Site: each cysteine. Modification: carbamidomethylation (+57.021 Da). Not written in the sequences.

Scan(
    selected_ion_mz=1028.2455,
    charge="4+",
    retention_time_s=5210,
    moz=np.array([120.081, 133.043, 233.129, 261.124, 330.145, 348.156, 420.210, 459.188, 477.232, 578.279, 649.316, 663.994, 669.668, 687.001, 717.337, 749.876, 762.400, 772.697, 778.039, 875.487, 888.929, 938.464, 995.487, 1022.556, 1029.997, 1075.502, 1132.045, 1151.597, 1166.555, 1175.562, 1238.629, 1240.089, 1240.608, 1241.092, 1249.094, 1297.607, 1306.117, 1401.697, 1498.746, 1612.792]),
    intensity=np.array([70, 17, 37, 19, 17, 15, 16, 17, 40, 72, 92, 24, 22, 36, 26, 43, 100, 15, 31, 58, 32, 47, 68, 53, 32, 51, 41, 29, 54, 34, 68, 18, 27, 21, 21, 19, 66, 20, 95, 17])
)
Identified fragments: y4 at 420.210; y5 at 477.232; y6 at 578.279; y7 at 649.316; y8 at 762.400; y9 at 875.487; y10 at 1022.556; y11 at 1151.597; y12 at 1238.629; y13 at 1401.697; y14 at 1498.746; y14++ at 749.876; y15 at 1612.792; b17++ at 888.929; b18++ at 938.464; b19++ at 995.487; b19+++ at 663.994; b20++ at 1075.502; b20+++ at 717.337; b21++ at 1132.045; b22++ at 1175.562; b23++ at 1249.094; b24++ at 1306.117; b22-H2O++ at 1166.555; b23-H2O++ at 1240.089; b24-NH3++ at 1297.607; internal PY-CO at 233.129; internal PY at 261.124; internal PYS-H2O at 330.145; internal PYS at 348.156; immonium F at 120.081; immonium C(cam) at 133.043
Call: SNTTSKPSHLVDAHTAEVNCLSFNPYSEFILATGSADK with an M+1 precursor
How sure: good, 90%
Alternative assignments: none
Modified residues: only the fixed ones
Molecular formula: C178H274N48O62S
Theoretical neutral mass: 4107.9484 Da
Organism: Homo sapiens
Neutral mass: 4108.953 Da (M+1 peak)

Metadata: The sample originates from Homo sapiens. Conditions of this sample: material: bladder tissue; method: LC-MS/MS, Q Exactive HF. Protease: trypsin. Ions fragmented via HCD.